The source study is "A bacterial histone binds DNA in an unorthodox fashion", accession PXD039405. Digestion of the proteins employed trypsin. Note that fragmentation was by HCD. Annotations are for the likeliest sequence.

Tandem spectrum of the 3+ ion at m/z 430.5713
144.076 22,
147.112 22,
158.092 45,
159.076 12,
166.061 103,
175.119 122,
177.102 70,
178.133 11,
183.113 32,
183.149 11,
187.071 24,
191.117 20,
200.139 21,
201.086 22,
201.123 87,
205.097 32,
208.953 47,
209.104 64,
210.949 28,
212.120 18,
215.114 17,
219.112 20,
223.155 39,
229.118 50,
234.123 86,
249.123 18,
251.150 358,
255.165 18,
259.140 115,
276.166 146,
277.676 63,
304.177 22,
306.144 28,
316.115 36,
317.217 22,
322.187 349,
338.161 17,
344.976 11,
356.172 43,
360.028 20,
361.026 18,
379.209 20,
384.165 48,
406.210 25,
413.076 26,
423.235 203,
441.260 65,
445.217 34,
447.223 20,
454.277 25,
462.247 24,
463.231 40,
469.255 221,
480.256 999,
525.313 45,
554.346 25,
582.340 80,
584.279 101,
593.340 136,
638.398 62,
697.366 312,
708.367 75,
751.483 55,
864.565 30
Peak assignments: [(175.119, "y1"), (276.166, "y2"), (423.235, "y3"), (212.120, "y3²⁺"), (480.256, "y4"), (593.340, "y5"), (708.367, "y6"), (251.150, "b2"), (322.187, "b3"), (469.255, "b4"), (582.340, "b5"), (697.366, "b6"), (158.092, "y1-NH3"), (259.140, "y2-NH3"), (406.210, "y3-NH3"), (462.247, "y4-H2O"), (463.231, "y4-NH3"), (304.177, "b3-H2O"), (223.155, "a2"), (441.260, "a4"), (554.346, "a5"), (177.102, "internal GF-CO"), (191.117, "internal AF-CO"), (201.123, "internal ID-CO"), (205.097, "internal GF"), (209.104, "internal HA"), (219.112, "internal AF"), (229.118, "internal ID"), (249.123, "internal FT"), (306.144, "internal GFT"), (356.172, "internal HAF"), (447.223, "internal AFID")]
Rank 1: IHAFIDIGFTR
ID confidence: high, 99%
Modifications: none
Chemical formula: C61H92N16O15
Calculated mass: 1288.6928 Da
Matched intensity: 78%
Cleavages seen: 9 of 10
Source protein: TetR family transcriptional regulator (B9G79_08350, A0A1Z3N7X2)
Protein's organism: Bdellovibrio bacteriovorus
Observed mass: 1288.692 Da